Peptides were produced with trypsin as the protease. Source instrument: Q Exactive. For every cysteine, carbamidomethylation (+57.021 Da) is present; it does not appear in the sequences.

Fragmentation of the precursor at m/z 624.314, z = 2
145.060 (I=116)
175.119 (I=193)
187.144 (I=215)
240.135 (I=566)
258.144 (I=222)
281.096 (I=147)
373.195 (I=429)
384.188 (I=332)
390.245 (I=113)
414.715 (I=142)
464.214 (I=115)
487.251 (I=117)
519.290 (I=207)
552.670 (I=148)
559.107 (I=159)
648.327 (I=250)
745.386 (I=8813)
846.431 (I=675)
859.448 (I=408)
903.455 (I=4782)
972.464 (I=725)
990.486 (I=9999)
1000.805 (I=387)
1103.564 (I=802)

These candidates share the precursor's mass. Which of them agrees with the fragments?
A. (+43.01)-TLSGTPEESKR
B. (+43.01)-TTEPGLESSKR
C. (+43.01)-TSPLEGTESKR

Option A: (+43.01)-TLSGTPEESKR.

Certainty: strong
Identified fragments:
ion	m/z
b1	145.060
y1	175.119
b2-H2O	240.135
b2	258.144
y6++	373.195
b4-H2O	384.188
y3	390.245
y7-H2O++	414.715
y4	519.290
y5	648.327
y6	745.386
y7	846.431
y8	903.455
y9-H2O	972.464
y9	990.486
y10	1103.564